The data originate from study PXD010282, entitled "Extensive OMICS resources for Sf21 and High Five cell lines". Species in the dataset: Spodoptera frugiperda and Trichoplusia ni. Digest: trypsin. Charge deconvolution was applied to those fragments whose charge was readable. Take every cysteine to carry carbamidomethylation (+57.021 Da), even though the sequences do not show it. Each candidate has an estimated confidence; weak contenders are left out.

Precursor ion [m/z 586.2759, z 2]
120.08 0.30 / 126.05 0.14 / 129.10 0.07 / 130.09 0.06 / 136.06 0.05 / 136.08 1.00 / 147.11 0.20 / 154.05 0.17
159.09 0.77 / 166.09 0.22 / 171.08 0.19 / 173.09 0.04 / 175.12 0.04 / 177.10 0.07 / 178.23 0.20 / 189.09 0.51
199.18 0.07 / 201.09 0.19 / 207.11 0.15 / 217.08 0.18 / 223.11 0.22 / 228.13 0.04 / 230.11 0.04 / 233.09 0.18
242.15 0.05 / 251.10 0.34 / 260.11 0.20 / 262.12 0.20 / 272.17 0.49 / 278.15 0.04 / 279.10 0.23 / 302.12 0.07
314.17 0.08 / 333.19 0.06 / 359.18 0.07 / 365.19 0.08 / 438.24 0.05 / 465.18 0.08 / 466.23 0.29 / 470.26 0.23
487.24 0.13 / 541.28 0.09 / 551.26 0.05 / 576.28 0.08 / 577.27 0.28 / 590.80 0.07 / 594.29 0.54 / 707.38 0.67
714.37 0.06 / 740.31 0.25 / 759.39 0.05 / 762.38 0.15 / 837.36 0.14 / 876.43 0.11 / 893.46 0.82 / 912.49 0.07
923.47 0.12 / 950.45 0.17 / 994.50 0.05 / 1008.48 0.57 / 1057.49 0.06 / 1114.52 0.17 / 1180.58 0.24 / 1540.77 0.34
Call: YDWIQTSMK [99%]
PTMs: none | Calculated mass: 1170.5379 Da | Explained intensity: 55% | Bonds covered: 8 of 8 | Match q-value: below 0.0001 | Protein match: Cytochrome b5 reductase 4 isoform X1 (LOC113492580, A0A7E5VC72) | Protein positions: 330-338 | Stretches of unproven order: none
Peak assignments:
mz,ion
147.11,y1
278.15,y2
365.19,y3
466.23,y4
594.29,y5
707.38,y6
893.46,y7
1008.48,y8
279.10,b2
465.18,b3
129.10,y1-H2O
130.09,y1-NH3
576.28,y5-H2O
876.43,y7-NH3
251.10,a2
577.27,precursor-H2O 2+
171.08,int(TS-H2O)
189.09,int(TS)
230.11,int(QT)
242.15,int(IQ)
302.12,int(DW)
136.08,imm(Y)
159.09,imm(W)